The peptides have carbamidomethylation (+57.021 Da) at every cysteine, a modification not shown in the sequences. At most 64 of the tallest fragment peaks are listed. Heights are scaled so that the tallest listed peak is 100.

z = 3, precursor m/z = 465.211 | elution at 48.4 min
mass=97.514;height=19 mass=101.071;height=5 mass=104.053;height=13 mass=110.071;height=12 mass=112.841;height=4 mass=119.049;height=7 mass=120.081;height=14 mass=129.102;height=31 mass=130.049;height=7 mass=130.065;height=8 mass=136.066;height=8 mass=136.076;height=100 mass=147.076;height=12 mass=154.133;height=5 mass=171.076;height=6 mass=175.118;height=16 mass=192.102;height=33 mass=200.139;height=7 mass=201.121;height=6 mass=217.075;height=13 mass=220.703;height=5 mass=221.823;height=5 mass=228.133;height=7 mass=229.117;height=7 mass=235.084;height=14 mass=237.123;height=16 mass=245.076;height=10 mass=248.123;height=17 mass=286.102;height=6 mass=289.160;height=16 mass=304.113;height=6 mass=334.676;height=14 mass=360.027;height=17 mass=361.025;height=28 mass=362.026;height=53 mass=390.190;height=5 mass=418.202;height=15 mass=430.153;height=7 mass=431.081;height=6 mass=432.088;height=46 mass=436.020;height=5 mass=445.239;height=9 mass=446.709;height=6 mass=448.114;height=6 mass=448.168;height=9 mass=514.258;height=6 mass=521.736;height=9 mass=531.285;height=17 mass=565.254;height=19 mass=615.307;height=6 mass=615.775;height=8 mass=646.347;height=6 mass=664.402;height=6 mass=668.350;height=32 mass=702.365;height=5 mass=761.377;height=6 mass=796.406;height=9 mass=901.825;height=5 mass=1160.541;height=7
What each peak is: {"101.071": "immonium Q", "104.053": "immonium M", "110.071": "immonium H", "136.076": "immonium Y", "175.118": "y1", "237.123": "a2", "286.102": "internal-TSD-H2O", "289.160": "y2", "304.113": "internal-TSD", "334.676": "y5²⁺", "390.190": "y6-NH3²⁺", "418.202": "y3", "514.258": "y4-NH3", "521.736": "y8²⁺", "531.285": "y4", "565.254": "y9²⁺", "615.775": "y10²⁺", "668.350": "y5", "796.406": "y6"}
Sequence: YTSDMQHIENR
Assignment confidence: 99%
Next best: -
Chemical formula: C57H88N18O21S
Theoretical neutral mass: 1392.6092 Da
Matched intensity: 40%
Measured neutral mass: 1392.611 Da
Order not fixed by the main ion series: D4-M5

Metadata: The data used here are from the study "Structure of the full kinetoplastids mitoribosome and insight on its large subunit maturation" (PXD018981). The study covers Leishmania tarentolae and Trypanosoma cruzi cruzi. Cryo-EM study of mitoribosomes purified from the kinetoplastid parasites Leishmania tarentolae and Trypanosoma cruzi. Proteomics of the purified mitoribosome samples identifies their protein composition. The two species are analysed separately, without a treatment comparison. Proteins were digested with trypsin. Data were collected on Q Exactive.